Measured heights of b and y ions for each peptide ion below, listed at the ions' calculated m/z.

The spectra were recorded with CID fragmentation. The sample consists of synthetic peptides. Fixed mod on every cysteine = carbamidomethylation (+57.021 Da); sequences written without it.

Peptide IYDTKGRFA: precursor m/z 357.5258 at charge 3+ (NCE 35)
277.155	5	b2+
339.676	1	b6++
340.198	91	y6++
392.182	22	b3+
393.224	5	y3+
397.711	23	y7++
450.246	5	y4+
479.243	100	y8++

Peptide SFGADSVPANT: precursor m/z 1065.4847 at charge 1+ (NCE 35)
402.198	100	y4+
478.193	12	b5+
501.267	4	y5+
565.225	5	b6+
588.299	1	y6+
664.294	57	b7+
703.326	3	y7+
761.346	4	b8+
774.363	3	y8+
831.384	8	y9+
832.384	6	b9+
946.427	43	b10+

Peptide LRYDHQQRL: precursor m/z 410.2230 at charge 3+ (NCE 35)
270.192	5	b2+
272.664	18	y4++
288.203	8	y2+
341.193	60	y5++
343.174	80	b5++
398.707	100	y6++
416.262	45	y3+
471.233	12	b7++
480.238	8	y7++
544.320	93	y4+
548.283	53	b4+
549.284	20	b8++
558.289	12	y8++
685.342	30	b5+

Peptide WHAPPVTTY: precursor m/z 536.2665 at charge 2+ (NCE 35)
182.081	24	y1+
283.129	50	y2+
295.148	7	b5++
324.146	7	b2+
384.177	39	y3+
395.183	15	b3+
445.730	100	b8++
492.235	4	b4+
580.298	4	y5+
677.350	11	y6+
688.357	70	b6+
748.388	2	y7+
789.404	67	b7+
890.452	41	b8+

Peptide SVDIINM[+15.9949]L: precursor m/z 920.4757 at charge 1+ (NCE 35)
279.137	6	y2+
302.135	7	b3+
393.180	62	y3+
415.219	12	b4+
506.264	53	y4+
528.303	21	b5+
619.348	16	y5+
642.346	22	b6+
734.375	31	y6+
789.381	100	b7+

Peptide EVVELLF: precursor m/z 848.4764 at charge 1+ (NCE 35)
457.229	4	b4+
521.297	3	y4+
570.313	32	b5+
620.365	2	y5+
683.397	100	b6+

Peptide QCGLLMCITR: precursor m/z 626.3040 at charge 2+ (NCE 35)
276.167	17	y2+
289.096	6	b2+
340.665	1	y5++
346.118	3	b3+
389.251	15	y3+
397.207	2	y6++
453.749	3	y7++
459.202	9	b4+
482.259	5	y8++
549.281	70	y4+
562.275	13	y9++
572.286	17	b5+
680.322	100	y5+
703.327	9	b6+
793.406	78	y6+
863.357	3	b7+
906.490	6	y7+
963.511	25	y8+
976.441	6	b8+
1077.489	8	b9+
1123.542	4	y9+

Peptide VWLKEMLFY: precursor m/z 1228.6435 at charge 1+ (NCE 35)
399.239	2	b3+
527.334	2	b4+
656.377	8	b5+
787.417	17	b6+
830.412	7	y6+
900.501	55	b7+
943.496	5	y7+
1047.570	100	b8+

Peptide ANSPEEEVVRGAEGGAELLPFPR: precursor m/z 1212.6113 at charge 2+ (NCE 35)
499.215	9	b5+
516.293	32	y4+
584.783	6	b11++
593.317	1	y11++
620.302	1	b12++
628.257	4	b6+
629.377	14	y5+
684.823	3	b13++
713.334	1	b14++
735.397	6	y14++
741.845	6	b15++
742.461	55	y6+
757.300	4	b7+
777.363	1	b16++
784.931	3	y15++
834.465	21	y16++
841.884	4	b17++
856.368	3	b8+
871.504	10	y7+
898.986	76	y17++
942.541	9	y8+
954.969	17	b19++
955.437	5	b9+
963.508	77	y18++
999.562	17	y9+
1003.495	4	b20++
1028.029	6	y19++
1056.584	100	y10+
1076.555	33	y20++
1111.538	44	b10+
1120.071	22	y21++
1125.556	5	b22++
1168.559	23	b11+
1177.093	17	y22++
1185.626	41	y11+
1239.596	8	b12+
1256.663	14	y12+
1313.685	71	y13+
1368.639	58	b13+
1425.661	8	b14+
1482.682	6	b15+
1553.719	6	b16+
1568.854	1	y15+
1667.923	1	y16+
1682.762	44	b17+
1795.846	6	b18+
1796.965	6	y17+
1908.930	35	b19+

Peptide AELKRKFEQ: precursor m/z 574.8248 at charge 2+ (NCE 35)
201.087	3	b2+
314.171	3	b3+
418.243	1	y6++
423.187	4	y3+
442.266	4	b4+
474.785	100	y7++
501.790	37	b8++
539.306	7	y8++
551.282	8	y4+
707.383	8	y5+
726.462	12	b6+
835.478	11	y6+
873.531	12	b7+
948.562	6	y7+
1002.573	13	b8+